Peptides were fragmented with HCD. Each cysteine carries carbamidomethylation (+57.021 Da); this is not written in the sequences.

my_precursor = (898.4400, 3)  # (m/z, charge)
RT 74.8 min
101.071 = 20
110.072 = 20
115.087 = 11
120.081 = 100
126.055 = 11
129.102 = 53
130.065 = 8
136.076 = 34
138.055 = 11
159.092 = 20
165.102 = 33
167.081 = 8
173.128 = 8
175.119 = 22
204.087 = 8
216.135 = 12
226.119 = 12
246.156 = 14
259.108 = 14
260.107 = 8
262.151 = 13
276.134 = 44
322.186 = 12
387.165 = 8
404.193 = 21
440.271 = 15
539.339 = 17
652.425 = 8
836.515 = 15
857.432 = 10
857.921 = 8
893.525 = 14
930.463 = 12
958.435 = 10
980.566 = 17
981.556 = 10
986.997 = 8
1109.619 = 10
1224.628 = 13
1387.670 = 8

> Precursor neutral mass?
First m/z − 1.00728, then × 3: 2692.298 Da.

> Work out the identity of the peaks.
440.271 is y3 +HRK; 539.339 is y4 +V; 652.425 is y5 +I; 836.515 is y7 +PS; 893.525 is y8 +G; 980.566 is y9 +S; 1109.619 is y10 +E; 1224.628 is y11 +D; 1387.670 is y12 +Y; 930.463 is y16^2; 986.997 is y17^2 +I; 276.134 is b2 +FQ; 404.193 is b3 +Q; 129.102 is y1-18; 259.108 is b2-17; 387.165 is b3-17; 216.135 is internal SK; 260.107 is internal QM; 101.071 is Q immonium; 110.072 is H immonium; 120.081 is F immonium; 136.076 is Y immonium; 159.092 is W immonium

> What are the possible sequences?
FQQMWISKQEYDESGPSIVHRK
Match confidence: secure, 99%

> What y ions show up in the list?
y3, y4, y5, y7, y8, y9, y10, y11, y12, y16 and y17.